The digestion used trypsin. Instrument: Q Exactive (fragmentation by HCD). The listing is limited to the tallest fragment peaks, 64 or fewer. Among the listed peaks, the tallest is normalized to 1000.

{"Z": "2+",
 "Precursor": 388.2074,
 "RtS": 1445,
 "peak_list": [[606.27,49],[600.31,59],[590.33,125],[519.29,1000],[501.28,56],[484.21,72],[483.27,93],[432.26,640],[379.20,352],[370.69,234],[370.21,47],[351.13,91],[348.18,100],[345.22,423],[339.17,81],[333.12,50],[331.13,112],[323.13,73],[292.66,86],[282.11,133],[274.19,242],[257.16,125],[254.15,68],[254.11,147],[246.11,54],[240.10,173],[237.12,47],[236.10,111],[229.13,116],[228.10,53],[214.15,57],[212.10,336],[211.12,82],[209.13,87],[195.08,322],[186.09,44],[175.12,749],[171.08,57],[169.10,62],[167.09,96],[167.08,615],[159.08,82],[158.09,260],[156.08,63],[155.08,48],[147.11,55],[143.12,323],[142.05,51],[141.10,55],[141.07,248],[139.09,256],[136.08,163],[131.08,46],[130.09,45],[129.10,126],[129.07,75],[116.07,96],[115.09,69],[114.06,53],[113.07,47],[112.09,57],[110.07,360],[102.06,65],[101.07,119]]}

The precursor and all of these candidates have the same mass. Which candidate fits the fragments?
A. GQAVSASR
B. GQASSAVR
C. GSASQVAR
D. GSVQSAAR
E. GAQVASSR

Best fit: B

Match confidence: very strong, 98%
Peak identities:
175.12 → y1
274.19 → y2
345.22 → y3
432.26 → y4
519.29 → y5
590.33 → y6
186.09 → b2
257.16 → y2-NH3
501.28 → y5-H2O
240.10 → b3-NH3
484.21 → b6-H2O
158.09 → a2
229.13 → a3
379.20 → parent-H2O++
131.08 → int(AS-CO)
141.07 → int(AS-H2O)
159.08 → int(AS)
228.10 → int(ASS-H2O)
246.11 → int(ASS)
101.07 → imm Q
112.09 → imm R-NH3